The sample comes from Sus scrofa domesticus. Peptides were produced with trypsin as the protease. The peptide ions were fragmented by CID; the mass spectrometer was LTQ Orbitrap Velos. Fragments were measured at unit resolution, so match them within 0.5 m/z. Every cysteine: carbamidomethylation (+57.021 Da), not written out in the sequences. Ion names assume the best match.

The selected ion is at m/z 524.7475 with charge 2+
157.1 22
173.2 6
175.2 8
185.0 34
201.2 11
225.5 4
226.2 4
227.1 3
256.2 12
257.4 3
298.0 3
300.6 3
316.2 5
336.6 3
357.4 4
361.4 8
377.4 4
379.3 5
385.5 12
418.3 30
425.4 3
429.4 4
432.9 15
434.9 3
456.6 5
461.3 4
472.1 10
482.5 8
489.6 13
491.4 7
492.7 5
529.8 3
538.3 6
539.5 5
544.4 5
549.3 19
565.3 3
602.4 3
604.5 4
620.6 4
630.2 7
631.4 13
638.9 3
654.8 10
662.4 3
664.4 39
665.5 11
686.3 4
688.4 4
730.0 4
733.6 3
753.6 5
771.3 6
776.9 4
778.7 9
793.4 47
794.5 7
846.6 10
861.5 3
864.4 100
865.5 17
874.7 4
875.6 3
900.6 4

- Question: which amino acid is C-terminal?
  Arginine [R].

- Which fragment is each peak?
  175.2: y1 | 361.4: y2 | 418.3: y3 | 549.3: y4 | 664.4: y5 | 793.4: y6 | 864.4: y7 | 432.9: y7++ | 489.6: y8++ | 185.0: b2 | 256.2: b3 | 631.4: b6 | 688.4: b7 | 157.1: y1-H2O or a2 | 665.5: y5 M+1 | 794.5: y6 M+1 | 865.5: y7 M+1

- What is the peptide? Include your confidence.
    ALAEDMGWR, very high, 99%